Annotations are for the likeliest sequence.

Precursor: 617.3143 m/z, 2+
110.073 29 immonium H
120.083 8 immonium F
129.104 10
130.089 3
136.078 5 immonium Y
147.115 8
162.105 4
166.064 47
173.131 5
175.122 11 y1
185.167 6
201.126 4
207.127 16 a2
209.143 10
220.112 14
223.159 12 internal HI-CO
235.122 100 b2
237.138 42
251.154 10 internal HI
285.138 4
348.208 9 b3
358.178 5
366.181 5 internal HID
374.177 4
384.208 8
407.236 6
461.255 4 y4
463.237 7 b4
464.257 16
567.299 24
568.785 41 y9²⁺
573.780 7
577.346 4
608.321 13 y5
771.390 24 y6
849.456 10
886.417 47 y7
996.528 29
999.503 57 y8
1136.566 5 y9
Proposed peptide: PHIDYFTANR
Est. probability: 99%
Lower-ranked matches: none found
PTMs: none
Theoretical neutral mass: 1232.5938 Da
Error: +16.4 ppm
Bond coverage: 7 of 9
Protein match: DNA-binding response regulator (BTBSAS_60094, A0A1D2KG87)
Position in protein: 121-130
Precursor neutral mass: 1232.614 Da
Specificity: one end was not made by the enzyme

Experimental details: The sample: material: bacterial cells; medium: meat simulation medium; time: exponential growth phase. Enzymatic digestion was performed using trypsin. Fragmentation was carried out by HCD, with Q Exactive HF-X as the instrument.